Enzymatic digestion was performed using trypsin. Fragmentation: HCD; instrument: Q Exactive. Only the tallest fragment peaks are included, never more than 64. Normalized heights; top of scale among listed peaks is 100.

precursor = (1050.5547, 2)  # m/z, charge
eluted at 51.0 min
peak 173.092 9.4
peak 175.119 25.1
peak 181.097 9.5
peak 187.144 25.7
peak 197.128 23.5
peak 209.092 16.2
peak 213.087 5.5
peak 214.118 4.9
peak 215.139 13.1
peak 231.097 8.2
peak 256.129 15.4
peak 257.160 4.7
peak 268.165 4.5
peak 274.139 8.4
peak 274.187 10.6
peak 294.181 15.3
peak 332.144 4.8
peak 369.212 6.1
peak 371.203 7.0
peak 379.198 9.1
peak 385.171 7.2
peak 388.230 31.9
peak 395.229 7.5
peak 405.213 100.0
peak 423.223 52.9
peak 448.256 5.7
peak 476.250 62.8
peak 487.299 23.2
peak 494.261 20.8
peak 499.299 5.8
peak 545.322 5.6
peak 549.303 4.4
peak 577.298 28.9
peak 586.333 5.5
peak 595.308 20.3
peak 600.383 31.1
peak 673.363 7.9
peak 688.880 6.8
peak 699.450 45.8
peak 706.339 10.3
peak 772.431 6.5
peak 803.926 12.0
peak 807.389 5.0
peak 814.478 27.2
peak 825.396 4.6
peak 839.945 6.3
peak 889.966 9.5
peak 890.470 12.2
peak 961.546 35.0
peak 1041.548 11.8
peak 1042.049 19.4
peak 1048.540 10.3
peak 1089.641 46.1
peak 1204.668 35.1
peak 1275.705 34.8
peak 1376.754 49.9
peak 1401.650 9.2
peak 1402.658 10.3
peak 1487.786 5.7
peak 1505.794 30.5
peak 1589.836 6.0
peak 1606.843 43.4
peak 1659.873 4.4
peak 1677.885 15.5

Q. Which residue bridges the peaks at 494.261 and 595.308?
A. Gap of 101.047 observed, consistent with residue mass 101.048 for threonine (T).

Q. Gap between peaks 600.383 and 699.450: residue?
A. The spacing of 99.067 matches valine (V), whose residue mass is 99.068.

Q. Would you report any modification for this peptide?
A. Yes, it bears cyclisation to pyroglutamate on the N-terminus.

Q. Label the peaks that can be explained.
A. 175.119: y1; 274.187: y2; 388.230: y3; 487.299: y4; 600.383: y5; 699.450: y6; 814.478: y7; 961.546: y8; 1089.641: y9; 545.322: y9^2+; 1204.668: y10; 1275.705: y11; 1376.754: y12; 688.880: y12^2+; 1505.794: y13; 1606.843: y14; 803.926: y14^2+; 1677.885: y15; 889.966: y16^2+; 209.092: b2; 423.223: b4; 494.261: b5; 595.308: b6; 825.396: b8; 1401.650: b13; 257.160: y2-17; 371.203: y3-17; 1487.786: y13-18; 1659.873: y15-18; 405.213: b4-18; 476.250: b5-18; 577.298: b6-18; 706.339: b7-18; 807.389: b8-18; 181.097: a2; 294.181: a3; 395.229: a4; 1041.548: precursor-18^2+; 173.092: int TA; 187.144: int LT-28; 197.128: int LT-18; 213.087: int TE-18; 214.118: int VN; 215.139: int LT; 231.097: int TE; 256.129: int TAT-18; 274.139: int TAT; 332.144: int TET; 890.470: y16^2+ M+1; 1042.049: precursor-18^2+ M+1; 1402.658: b13 M+1

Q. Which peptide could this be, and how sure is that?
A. (pyro)-QPLTATETADKFDVLVNVR (prob. 99%)

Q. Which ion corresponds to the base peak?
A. You are looking at b4-18 at m/z 405.213, which corresponds to the first 4 residues (QPLT), charge 1+ after loss of water.

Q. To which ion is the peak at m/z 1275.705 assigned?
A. m/z 1275.705 is due to y11, that is, the last 11 residues (ADKFDVLVNVR), charge 1+.

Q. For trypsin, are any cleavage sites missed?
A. 1 skipped, after K11.